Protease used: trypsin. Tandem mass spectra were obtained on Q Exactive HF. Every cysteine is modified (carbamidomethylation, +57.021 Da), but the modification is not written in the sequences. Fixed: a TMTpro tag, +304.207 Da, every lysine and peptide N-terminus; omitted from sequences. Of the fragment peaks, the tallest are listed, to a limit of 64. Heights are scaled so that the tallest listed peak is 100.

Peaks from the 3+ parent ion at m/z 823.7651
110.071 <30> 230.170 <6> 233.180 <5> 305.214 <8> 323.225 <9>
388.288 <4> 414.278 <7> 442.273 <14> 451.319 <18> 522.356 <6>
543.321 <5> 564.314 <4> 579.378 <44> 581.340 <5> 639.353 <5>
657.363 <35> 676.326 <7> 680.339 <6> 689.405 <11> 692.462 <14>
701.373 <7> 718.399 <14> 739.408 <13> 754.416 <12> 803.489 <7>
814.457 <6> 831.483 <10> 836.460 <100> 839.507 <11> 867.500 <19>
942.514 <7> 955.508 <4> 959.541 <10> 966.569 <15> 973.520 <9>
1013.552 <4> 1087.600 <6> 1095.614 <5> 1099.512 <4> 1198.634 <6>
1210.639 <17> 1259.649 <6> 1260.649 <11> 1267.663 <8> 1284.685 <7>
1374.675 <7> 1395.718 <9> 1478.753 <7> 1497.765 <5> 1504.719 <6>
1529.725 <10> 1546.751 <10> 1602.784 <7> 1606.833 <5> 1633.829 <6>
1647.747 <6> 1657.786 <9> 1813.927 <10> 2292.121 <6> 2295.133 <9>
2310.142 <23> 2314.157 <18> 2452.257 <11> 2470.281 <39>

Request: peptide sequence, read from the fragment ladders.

From precursor m/z 823.7651 and charge 3+, the neutral mass comes to 2468.273 Da.

y series, C-terminal residue first, counted from water plus a proton (19.018):
y1 451.319: +432.301 = K(+304.21)
y2 579.378: +128.059 = Q
y3 739.408: +160.030 = C(+57.02)
y4 836.460: +97.052 = P
y5 973.520: +137.060 = H
y ion 1259.649: +286.129 = a stretch of undetermined residues
y ion 1374.675: +115.026 = tentatively D
y ion 1602.784: +228.109 = possibly D + L/I, or E + V, or M + P (order not shown)
MH+ - last y ion: 866.50 = a stretch of undetermined residues

b ions, from the N-terminus, starting at a proton (1.007):
b1 442.273: +441.266 = H with the terminal +304.21
b2 543.321: +101.048 = T
b3 657.363: +114.042 = N
b4 754.416: +97.053 = P
b5 867.500: +113.084 = L/I
b6 966.569: +99.069 = V
b7 1095.614: +129.045 = E
b8 1210.639: +115.025 = tentatively D
b9 1267.663: +57.024 = G
b10 1395.718: +128.055 = Q
b12 1633.829: +238.111 = possibly H + T (order not shown)

b 1395.718 plus y 973.520 differs from the neutral mass plus two protons by 101.05 = T

So far the sequence reads HTNPLVE<115.025>GQTHPCQK, with masses in place of the unread parts. L stands for leucine or isoleucine, which have the same mass.

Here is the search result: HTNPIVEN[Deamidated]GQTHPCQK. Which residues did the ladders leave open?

Gap 115.025 -> N[Deamidated] (115.027)
The whole peptide comes to 2468.273 Da, against 2468.273 measured.

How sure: almost certain, 99%
Explained peaks:
110.07  immonium H
305.21  whole tag
414.28  a1
442.27  b1
451.32  y1
543.32  b2
579.38  y2
639.35  b3-18
657.36  b3
739.41  y3
754.42  b4
836.46  y4
839.51  a5
867.50  b5
966.57  b6
973.52  y5
1095.61  b7
1210.64  b8
1259.65  y8
1267.66  b9
1374.68  y9
1395.72  b10
1478.75  b11-18
1602.78  y11
1633.83  b12